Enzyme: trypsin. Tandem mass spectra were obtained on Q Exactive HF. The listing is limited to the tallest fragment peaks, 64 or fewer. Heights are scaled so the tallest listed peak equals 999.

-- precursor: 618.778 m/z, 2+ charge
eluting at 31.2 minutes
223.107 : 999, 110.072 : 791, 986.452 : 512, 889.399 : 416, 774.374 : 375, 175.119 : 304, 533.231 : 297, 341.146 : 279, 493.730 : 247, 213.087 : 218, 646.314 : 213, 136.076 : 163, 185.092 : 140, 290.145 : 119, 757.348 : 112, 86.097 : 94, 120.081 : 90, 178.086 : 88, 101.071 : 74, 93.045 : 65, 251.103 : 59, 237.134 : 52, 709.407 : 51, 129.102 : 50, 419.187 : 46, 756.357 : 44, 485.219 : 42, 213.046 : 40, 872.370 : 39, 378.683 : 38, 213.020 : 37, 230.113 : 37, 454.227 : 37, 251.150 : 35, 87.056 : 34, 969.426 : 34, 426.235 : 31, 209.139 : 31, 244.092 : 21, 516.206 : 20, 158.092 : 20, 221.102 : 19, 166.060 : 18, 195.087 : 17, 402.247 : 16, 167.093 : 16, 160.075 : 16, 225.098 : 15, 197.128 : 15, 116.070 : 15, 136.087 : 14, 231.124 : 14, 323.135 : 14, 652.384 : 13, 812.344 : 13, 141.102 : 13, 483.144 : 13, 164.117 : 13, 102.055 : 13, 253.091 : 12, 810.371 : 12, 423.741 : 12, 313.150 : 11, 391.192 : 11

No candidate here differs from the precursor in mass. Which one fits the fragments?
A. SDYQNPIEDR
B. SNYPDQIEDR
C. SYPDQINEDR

C fits best. Matched b and y ions by option: 3 for A, 3 for B and 10 for C.

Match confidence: 99%
Fragment ions: 86.097 (L/I immonium) | 87.056 (N immonium) | 101.071 (Q immonium) | 102.055 (E immonium) | 136.076 (Y immonium) | 158.092 (y1-NH3) | 175.119 (y1) | 185.092 (int PD-CO) | 213.087 (int PD) | 223.107 (a2) | 244.092 (int DQ) | 251.103 (b2) | 290.145 (y2) | 341.146 (int PDQ) | 378.683 (y6-H2O++) | 419.187 (y3) | 454.227 (int PDQI) | 485.219 (y8-NH3++) | 493.730 (y8++) | 516.206 (y4-NH3) | 533.231 (y4) | 646.314 (y5) | 756.357 (y6-H2O) | 757.348 (y6-NH3) | 774.374 (y6) | 872.370 (y7-NH3) | 889.399 (y7) | 969.426 (y8-NH3) | 986.452 (y8)